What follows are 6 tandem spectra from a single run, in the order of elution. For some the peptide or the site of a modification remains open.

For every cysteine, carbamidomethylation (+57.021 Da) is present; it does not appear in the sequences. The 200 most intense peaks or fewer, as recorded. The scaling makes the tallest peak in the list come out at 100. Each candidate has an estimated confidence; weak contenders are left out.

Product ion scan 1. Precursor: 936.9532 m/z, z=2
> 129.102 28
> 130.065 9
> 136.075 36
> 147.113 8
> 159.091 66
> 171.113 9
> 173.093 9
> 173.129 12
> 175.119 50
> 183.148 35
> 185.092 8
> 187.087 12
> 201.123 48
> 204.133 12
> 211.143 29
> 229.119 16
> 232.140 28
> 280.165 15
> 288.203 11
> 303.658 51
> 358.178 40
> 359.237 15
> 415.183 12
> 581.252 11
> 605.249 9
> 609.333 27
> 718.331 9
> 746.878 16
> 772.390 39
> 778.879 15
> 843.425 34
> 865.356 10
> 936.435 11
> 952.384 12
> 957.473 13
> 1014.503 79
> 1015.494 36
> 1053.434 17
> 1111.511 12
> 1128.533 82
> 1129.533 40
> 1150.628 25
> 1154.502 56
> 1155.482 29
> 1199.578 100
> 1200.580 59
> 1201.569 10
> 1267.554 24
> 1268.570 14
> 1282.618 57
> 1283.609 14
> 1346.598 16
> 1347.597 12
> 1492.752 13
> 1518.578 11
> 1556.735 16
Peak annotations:
* 175.12 = y1
* 288.20 = y2
* 359.24 = y3
* 609.33 = y5
* 772.39 = y6
* 843.43 = y7
* 957.47 = y8
* 1014.50 = y9
* 1128.53 = y10
* 1199.58 = y11
* 1346.60 = y12
* 1556.74 = y14
* 778.88 = y14++
* 229.12 = b2
* 1111.51 = y10-NH3
* 1282.62 = y12-CH4SO
* 1492.75 = y14-CH4SO
* 746.88 = y14-CH4SO++
* 201.12 = a2
* 183.15 = internal-PL-CO
* 185.09 = internal-SP
* 211.14 = internal-PL
* 358.18 = internal-PLM(ox)
* 136.08 = Y immonium
* 1129.53 = y10 iso1
* 1200.58 = y11 iso1
* 1347.60 = y12 iso1
Potential peptides:
1) DISPLM(ox)ANGNAYSYAIR picked at isotope +1: near certain
Explained intensity: 62%
Cleavages seen: 13 of 16
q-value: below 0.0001
Source protein: Adenine phosphoribosyltransferase (apt, Q8DT95)
Location: 22-38
Residues whose order the peaks leave open: D1-I2, P4-L5, S13-Y14

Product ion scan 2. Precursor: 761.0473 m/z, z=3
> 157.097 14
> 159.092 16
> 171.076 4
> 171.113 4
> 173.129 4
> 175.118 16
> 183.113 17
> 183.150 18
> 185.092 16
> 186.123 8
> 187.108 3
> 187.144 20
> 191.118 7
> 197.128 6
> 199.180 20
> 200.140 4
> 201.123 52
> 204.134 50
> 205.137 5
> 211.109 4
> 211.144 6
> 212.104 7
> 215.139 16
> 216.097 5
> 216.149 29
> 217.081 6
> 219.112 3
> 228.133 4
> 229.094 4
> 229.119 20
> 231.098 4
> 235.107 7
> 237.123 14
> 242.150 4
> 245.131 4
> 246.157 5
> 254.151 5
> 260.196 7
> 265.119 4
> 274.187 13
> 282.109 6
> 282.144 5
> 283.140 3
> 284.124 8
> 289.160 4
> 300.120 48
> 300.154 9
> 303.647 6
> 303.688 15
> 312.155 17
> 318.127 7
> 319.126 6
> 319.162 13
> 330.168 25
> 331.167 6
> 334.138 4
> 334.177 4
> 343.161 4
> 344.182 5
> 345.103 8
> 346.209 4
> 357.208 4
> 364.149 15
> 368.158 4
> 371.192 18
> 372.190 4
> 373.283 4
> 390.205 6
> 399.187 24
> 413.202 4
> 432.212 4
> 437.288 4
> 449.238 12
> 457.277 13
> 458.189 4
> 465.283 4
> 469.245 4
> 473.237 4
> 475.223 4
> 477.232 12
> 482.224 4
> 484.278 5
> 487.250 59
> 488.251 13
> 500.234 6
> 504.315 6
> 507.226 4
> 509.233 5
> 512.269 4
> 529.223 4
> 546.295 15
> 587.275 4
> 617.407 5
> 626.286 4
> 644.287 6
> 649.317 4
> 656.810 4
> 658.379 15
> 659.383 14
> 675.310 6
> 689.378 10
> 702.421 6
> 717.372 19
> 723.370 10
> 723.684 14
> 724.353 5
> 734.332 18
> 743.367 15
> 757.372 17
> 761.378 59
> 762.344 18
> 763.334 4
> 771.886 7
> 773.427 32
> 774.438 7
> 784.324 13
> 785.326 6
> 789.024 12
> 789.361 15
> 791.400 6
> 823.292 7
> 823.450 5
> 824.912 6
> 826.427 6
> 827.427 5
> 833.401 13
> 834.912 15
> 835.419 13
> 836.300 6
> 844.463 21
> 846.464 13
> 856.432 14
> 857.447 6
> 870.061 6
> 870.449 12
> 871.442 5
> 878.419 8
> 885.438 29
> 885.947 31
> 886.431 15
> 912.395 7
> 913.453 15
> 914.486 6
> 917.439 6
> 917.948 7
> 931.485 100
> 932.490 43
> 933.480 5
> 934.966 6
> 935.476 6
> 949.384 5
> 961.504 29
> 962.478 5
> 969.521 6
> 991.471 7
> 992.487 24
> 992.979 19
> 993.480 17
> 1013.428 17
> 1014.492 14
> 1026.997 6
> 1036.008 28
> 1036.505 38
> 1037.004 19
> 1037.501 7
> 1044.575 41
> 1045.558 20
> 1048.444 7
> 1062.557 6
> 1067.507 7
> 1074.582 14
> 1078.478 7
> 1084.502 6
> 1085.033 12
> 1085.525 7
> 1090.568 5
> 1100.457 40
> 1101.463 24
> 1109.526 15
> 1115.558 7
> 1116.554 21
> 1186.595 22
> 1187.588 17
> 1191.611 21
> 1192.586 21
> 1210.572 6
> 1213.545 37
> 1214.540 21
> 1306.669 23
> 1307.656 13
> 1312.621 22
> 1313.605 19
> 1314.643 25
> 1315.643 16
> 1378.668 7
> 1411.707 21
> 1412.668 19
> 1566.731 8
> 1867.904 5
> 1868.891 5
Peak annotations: no assignments
Potential peptides: not identified

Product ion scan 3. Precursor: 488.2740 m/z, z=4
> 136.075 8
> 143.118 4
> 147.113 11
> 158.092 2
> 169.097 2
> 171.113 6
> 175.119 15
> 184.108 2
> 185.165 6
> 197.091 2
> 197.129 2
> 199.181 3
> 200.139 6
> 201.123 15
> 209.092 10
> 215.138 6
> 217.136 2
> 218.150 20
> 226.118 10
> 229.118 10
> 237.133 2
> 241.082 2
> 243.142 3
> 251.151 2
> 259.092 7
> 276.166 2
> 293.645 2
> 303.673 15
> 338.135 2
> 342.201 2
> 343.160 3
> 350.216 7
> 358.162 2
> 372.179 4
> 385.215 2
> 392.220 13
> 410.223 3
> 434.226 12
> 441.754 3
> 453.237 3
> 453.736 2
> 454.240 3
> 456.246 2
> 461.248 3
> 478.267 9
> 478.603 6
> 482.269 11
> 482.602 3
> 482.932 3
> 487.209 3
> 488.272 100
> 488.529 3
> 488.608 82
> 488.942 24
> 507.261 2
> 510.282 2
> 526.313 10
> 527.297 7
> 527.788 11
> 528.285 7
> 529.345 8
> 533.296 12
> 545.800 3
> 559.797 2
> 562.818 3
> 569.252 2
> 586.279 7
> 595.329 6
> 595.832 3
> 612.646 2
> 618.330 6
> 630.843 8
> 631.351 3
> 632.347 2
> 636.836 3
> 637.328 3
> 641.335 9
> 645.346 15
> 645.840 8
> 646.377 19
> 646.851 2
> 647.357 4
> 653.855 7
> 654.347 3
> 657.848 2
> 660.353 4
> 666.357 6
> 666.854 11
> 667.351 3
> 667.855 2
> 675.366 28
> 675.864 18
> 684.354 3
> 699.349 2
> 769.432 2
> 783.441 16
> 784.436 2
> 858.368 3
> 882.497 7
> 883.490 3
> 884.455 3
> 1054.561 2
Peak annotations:
* 175.12 = y1
* 276.17 = y2
* 526.31 = y4
* 641.34 = y5
* 769.43 = y6
* 385.22 = y6++
* 884.46 = y7
* 1054.56 = y9
* 527.79 = y9++
* 461.25 = y12+++
* 343.16 = b3
* 456.25 = b4
* 684.35 = b6
* 158.09 = y1-NH3
* 434.23 = y7-NH3++
* 666.36 = b6-H2O
* 646.38 = b12-H2O++
* 200.14 = a2
* 488.27 = precursor++++
* 342.20 = internal-DLL
* 528.29 = y9++ iso1
Potential peptides:
1) VQDLLDLVGLN(deam)KDHLTR: very likely
Explained intensity: 28%
Cleavages seen: 11 of 16
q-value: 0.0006
Source protein: Oligopeptide transport ATP-binding protein OppF (oppF, P72479)
Location: 133-149
Residues whose order the peaks leave open: V1-D3, L7-V8, G9-L10, H14-L15

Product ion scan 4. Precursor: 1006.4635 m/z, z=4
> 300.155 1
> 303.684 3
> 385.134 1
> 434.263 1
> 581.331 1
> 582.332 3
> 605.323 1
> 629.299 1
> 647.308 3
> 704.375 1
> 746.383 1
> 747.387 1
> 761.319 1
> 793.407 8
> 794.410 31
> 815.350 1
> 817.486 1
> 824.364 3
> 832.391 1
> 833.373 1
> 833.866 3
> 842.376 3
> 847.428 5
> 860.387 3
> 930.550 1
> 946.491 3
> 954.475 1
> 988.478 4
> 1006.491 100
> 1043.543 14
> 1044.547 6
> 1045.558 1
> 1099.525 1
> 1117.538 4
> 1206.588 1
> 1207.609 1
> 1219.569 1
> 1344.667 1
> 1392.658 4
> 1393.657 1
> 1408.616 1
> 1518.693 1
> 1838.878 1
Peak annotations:
* 647.31 = y6
* 746.38 = y7
* 847.43 = y8
* 946.49 = y9
* 1043.54 = y10
* 1206.59 = y11
* 1392.66 = y13
* 605.32 = b5
* 704.38 = b6
* 930.55 = b8
* 1838.88 = b17
* 1408.62 = b26++
* 629.30 = y6-H2O
* 300.16 = internal-LGE
* 385.13 = internal-PDGD
* 747.39 = y7 iso1
* 1044.55 = y10 iso1
* 1045.56 = y10 iso2
* 1393.66 = y13 iso1
Potential peptides:
1) RPDHVVLITDCMSAGGQ(deam)PDGDYMLGEYPVTVENGTAR picked at isotope +1: likely
2) RPDHVVLITDCMSAGGQPDGDYMLGEYPVTVENGTAR picked at isotope +2: long shot
Source protein: N-acetylglucosamine-6-phosphate deacetylase (nagA, A0AAX1K083)
Location: 272-308

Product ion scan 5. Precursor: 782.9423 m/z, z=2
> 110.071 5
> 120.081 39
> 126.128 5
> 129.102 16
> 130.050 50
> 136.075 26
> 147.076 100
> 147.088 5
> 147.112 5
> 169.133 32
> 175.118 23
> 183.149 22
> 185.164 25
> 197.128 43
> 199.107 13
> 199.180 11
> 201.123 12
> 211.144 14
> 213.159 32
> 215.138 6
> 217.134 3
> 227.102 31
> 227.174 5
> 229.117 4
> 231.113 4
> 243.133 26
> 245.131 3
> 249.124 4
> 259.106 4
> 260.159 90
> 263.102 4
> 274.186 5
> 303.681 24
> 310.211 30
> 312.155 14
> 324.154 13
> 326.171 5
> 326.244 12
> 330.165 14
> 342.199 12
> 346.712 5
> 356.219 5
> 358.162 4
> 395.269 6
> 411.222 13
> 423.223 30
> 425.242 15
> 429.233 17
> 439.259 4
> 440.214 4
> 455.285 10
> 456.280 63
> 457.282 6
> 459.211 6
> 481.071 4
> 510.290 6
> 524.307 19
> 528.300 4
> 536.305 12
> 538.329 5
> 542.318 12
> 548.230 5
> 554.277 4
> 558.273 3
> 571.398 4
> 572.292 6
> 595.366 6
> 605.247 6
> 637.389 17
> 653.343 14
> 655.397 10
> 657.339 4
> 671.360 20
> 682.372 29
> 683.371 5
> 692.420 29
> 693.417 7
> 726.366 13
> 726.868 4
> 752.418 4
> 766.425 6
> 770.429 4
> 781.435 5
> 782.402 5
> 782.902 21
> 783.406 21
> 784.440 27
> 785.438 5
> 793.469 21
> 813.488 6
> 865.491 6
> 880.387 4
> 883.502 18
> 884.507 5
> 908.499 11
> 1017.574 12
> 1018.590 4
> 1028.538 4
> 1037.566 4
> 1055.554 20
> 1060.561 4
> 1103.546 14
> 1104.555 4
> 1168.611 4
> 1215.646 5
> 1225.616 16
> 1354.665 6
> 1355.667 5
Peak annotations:
* 147.08 = y1
* 260.16 = y2
* 456.28 = y4
* 682.37 = y6
* 213.16 = b2
* 326.24 = b3
* 455.29 = b4
* 542.32 = b5
* 655.40 = b6
* 883.50 = b8
* 130.05 = y1-NH3
* 243.13 = y2-NH3
* 342.20 = y3-NH3
* 439.26 = y4-NH3
* 524.31 = b5-H2O
* 637.39 = b6-H2O
* 766.43 = b7-H2O
* 865.49 = b8-H2O
* 185.16 = a2
* 310.21 = internal-PVI
* 312.16 = internal-LES-H2O
* 324.15 = internal-PEP
* 326.17 = internal-EVP
* 330.17 = internal-LES
* 356.22 = internal-ILE
* 423.22 = internal-VPEP
* 429.23 = internal-SIEV
* 536.31 = internal-PEPVI
* 457.28 = y4 iso1
* 683.37 = y6 iso1
* 884.51 = b8 iso1
Potential peptides:
1) VILESIEVPEPVIQ: near certain
Explained intensity: 47%
Cleavages seen: 9 of 13
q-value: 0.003
Source protein: Elongation factor G (fusA, Q8DVV4)
Location: 395-408
Residues whose order the peaks leave open: V1-I2, E7-V8, P9-E10, P11-V12

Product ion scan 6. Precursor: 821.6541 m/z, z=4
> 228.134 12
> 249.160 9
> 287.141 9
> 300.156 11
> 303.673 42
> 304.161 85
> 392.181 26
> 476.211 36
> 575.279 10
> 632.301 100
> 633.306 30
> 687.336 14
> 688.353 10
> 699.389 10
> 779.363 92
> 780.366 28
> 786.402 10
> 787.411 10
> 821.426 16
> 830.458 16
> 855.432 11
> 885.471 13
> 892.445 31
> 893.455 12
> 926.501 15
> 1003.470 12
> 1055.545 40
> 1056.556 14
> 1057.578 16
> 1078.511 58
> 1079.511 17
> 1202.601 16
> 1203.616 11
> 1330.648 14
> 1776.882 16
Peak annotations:
* 304.16 = y2
* 476.21 = y4
* 575.28 = y5
* 632.30 = y6
* 779.36 = y7
* 892.45 = y8
* 1078.51 = y10
* 699.39 = b6
* 926.50 = b8
* 1055.55 = b9
* 1202.60 = b10
* 1330.65 = b11
* 1776.88 = b15
* 1003.47 = y9-H2O
* 228.13 = internal-NI
* 300.16 = internal-LGE
* 633.31 = y6 iso1
* 780.37 = y7 iso1
* 893.46 = y8 iso1
* 1056.56 = b9 iso1
* 1079.51 = y10 iso1
Potential peptides:
1) TVFTIHNIEFQGQFNPSMLGELFGVGDER picked at isotope +1: very likely
Explained intensity: 76%
Cleavages seen: 13 of 28
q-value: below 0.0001
Source protein: Glycogen synthase (glgA, Q8CWX0)
Location: 158-186
Residues whose order the peaks leave open: T1-H6, N7-I8, G12-N15, P16-L19, G20-E21, G26-D27, E28-R29

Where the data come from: The sample is from Streptococcus mutans serotype C. Proteolysis was carried out with trypsin. Acquired on Q Exactive HF.